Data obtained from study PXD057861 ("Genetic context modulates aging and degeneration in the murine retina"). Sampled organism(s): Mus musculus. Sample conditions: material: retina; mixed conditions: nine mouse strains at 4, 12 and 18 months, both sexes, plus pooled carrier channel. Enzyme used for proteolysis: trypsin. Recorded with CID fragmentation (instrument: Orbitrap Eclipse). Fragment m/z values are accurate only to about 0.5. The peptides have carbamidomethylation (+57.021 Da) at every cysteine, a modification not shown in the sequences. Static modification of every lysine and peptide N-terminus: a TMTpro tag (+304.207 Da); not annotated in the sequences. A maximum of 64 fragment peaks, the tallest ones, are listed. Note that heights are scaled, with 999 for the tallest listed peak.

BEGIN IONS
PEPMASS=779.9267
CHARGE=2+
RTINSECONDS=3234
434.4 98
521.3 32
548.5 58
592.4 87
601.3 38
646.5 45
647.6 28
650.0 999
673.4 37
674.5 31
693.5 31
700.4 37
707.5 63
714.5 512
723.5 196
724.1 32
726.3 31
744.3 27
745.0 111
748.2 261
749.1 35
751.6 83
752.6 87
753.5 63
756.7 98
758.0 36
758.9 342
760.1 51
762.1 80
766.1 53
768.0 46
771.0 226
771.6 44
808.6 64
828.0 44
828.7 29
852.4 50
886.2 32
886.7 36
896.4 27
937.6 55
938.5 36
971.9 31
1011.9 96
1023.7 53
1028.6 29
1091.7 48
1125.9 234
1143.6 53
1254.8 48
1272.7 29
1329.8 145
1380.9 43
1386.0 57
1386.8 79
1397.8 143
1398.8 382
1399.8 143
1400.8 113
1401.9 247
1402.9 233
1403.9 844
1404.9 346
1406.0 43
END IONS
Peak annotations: 650.0 b6(2+); 714.5 b7(2+); 1125.9 y7; 771.0 precursor-H2O(2+); 723.5 a4; 434.4 b1; 592.4 b5(2+); 751.6 b4; 808.6 y4; 937.6 y5; 938.5 y5 iso1; 521.3 b2
Possible peptides:
#1 ESTEKDEL, probability 98%
Mods: only the fixed ones; Chemical formula: C54[13C]14H113N11[15N]4O25; Theoretical neutral mass: 1557.8383 Da; Protein match: Endoplasmin (Hsp90b1, P08113); Neutral mass: 1557.839 Da; Residues the ladder does not order: none